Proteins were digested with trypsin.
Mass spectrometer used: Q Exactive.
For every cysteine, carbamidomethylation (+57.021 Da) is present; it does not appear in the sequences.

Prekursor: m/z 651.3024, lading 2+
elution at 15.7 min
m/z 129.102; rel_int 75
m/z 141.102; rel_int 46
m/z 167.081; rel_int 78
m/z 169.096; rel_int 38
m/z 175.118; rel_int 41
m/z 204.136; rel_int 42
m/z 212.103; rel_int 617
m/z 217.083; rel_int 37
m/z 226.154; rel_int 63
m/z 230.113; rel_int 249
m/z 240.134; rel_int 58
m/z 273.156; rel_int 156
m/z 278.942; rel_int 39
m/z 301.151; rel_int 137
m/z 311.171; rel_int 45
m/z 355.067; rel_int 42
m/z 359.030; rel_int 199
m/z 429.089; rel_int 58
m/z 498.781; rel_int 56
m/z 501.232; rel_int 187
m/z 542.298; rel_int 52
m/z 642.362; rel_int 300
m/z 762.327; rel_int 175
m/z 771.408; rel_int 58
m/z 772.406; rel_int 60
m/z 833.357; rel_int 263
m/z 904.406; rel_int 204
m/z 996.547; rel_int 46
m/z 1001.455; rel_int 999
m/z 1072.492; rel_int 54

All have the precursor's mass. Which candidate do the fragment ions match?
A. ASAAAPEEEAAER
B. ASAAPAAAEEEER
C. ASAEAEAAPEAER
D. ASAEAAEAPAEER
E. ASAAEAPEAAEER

Selected: B, ASAAPAAAEEEER. b and y ion matches: 7 for A, 9 for B, 3 for C, 4 for D and 6 for E.

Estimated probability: 0.99
What each peak is: y1 +R = 175.12; y6 = 762.33; y7 +A = 833.36; y8 +A = 904.41; y9 +P = 1001.46; y9^2 = 501.23; y10 +A = 1072.49; b3 +ASA = 230.11; b4 +A = 301.15; b3-H2O = 212.10; a4 = 273.16; int. AP-CO = 141.10; int. AP = 169.10; int. AAP = 240.13; int. AAPA = 311.17